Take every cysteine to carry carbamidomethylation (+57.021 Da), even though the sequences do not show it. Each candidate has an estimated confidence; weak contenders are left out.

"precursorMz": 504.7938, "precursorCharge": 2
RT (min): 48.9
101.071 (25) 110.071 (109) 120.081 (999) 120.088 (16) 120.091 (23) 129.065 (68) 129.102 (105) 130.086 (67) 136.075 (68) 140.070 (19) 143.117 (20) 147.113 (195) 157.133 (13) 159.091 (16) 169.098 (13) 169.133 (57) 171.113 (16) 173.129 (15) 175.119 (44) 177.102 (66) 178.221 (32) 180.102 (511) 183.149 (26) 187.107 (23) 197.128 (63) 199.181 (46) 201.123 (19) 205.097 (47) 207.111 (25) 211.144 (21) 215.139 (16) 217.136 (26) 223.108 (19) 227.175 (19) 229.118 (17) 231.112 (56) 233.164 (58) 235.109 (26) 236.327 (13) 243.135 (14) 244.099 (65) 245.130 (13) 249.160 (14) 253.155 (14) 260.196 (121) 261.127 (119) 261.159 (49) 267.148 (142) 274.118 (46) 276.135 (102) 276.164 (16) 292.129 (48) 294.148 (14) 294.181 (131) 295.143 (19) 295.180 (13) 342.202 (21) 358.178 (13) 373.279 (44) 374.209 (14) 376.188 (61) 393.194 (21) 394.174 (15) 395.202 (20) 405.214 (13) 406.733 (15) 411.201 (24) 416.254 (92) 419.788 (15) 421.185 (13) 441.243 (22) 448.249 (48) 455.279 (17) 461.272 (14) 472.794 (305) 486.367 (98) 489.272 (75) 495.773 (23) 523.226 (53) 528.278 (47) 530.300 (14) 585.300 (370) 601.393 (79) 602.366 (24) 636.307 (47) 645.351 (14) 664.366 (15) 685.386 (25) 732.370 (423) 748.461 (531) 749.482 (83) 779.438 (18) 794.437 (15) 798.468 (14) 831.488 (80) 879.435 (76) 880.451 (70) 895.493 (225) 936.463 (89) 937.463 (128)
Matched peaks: y1 +K (147.113), y2 +L (260.196), y3 +L (373.279), y4 +L (486.367), y5 +D (601.393), y6 +F (748.461), y7 +M(+15.99) (895.493), y7^2+ (448.249), b2 +LM(+15.99) (261.127), b4 +FD (523.226), b5 +L (636.307), y1-18 (129.102), y1-17 (130.086), y7-64 (831.488), y7-64^2+ (416.254), b2-64 (197.128), b6-64 (685.386), b7-64 (798.468), prec-64^2+ (472.794), internal DLL (342.202), internal FDL (376.188), internal DLLL (455.279), internal FDLL (489.272), Imm-F (120.081)
Proposed sequence: LM(+15.99)FDLLLK
Estimated probability: 99%
PTMs: oxidation on M2
Error: +0.5 ppm
Explained intensity: 47%
Cleavages seen: 7 of 7
Measured neutral mass: 1007.573 Da
Residues whose order the peaks leave open: none

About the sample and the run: Recorded for this sample: run type: standard; material: synthetic tryptic peptide pool. Precursors were fragmented using HCD; instrument: Orbitrap Fusion ETD. Material: synthetic peptides.